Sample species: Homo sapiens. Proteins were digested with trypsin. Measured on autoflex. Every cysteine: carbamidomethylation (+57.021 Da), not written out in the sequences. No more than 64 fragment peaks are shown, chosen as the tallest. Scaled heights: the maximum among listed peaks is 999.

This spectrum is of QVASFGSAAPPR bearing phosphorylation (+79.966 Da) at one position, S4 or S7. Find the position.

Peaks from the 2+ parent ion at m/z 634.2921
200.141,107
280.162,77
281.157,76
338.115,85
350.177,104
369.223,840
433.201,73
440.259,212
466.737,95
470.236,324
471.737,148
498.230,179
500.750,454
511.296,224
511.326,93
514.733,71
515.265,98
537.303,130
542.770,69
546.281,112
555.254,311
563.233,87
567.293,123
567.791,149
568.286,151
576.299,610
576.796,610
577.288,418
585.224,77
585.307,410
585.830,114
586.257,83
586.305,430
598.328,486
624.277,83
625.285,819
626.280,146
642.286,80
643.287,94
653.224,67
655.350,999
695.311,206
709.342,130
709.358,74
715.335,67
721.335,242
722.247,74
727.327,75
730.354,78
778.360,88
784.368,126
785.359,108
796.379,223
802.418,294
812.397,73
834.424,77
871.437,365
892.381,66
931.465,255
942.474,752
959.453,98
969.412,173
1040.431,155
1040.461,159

The peptide is QVAS[Phospho]FGSAAPPR; the site is S4. S4 fits y6 at 598.328, y7 at 655.350 and y8 at 802.418; the alternative, S7, fails to.

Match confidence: 99%
Peak assignments: a2 (200.141) | b3-H2O (281.157) | y3 (369.223) | y4 (440.259) | y10-H3PO4^2 (471.737) | y5 (511.296) | precursor-H3PO4^2 (585.307) | y6 (598.328) | precursor-H2O^2 (625.285) | b6-NH3 (653.224) | y7 (655.350) | b8-H3PO4 (730.354) | y8 (802.418) | y9-H3PO4 (871.437) | y10-H3PO4 (942.474) | y9 (969.412) | y10 (1040.461)